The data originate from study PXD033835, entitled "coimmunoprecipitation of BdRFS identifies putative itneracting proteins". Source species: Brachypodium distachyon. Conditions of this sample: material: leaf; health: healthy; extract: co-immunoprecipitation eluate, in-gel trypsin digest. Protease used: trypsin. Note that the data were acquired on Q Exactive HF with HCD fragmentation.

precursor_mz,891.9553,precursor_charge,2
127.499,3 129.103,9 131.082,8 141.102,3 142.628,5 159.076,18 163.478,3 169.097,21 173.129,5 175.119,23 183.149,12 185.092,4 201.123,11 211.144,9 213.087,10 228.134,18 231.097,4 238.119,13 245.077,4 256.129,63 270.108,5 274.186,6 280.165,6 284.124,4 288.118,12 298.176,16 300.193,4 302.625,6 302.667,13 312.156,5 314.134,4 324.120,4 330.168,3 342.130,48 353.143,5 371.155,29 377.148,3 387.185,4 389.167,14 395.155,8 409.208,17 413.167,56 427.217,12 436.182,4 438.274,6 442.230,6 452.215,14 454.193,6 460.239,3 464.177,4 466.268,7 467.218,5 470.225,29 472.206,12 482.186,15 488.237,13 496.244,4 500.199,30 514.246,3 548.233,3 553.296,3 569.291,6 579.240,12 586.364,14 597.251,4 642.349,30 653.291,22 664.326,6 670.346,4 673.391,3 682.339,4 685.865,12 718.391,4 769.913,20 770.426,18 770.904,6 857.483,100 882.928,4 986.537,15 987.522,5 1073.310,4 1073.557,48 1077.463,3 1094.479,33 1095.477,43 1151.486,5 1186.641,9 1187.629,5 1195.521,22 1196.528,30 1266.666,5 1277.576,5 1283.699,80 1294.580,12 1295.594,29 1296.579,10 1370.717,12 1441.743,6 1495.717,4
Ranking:
1. S(fo)EPASPISEPSSPSKVR	0.50
2. (fo)-SEPASPISEPSSPSKVR	0.40
The doubt is over which residue is modified.
Labelled peaks under the best match: 175.119 y1; 274.186 y2; 586.364 y5; 673.391 y6; 857.483 y8; 986.537 y9; 1073.557 y10; 1186.641 y11; 1283.699 y12; 642.349 y12²⁺; 1370.717 y13; 685.865 y13²⁺; 769.913 y15²⁺; 245.077 b2; 342.130 b3; 413.167 b4; 500.199 b5; 597.251 b6; 1294.580 b13; 1266.666 y12-NH3; 324.120 b3-H2O; 395.155 b4-H2O; 482.186 b5-H2O; 579.240 b6-H2O; 314.134 a3; 472.206 a5; 131.082 internal AS-CO; 141.102 internal PA-CO; 159.076 internal AS; 169.097 internal PA; 173.129 internal IS-CO; 183.149 internal PI-CO; 185.092 internal SP; 201.123 internal IS; 211.144 internal PI; 238.119 internal PAS-H2O; 256.129 internal PAS; 280.165 internal SPI-H2O; 298.176 internal SPI; 312.156 internal ISE-H2O; 330.168 internal ISE; 427.217 internal PISE; 466.268 internal PASPI; 553.296 internal PASPIS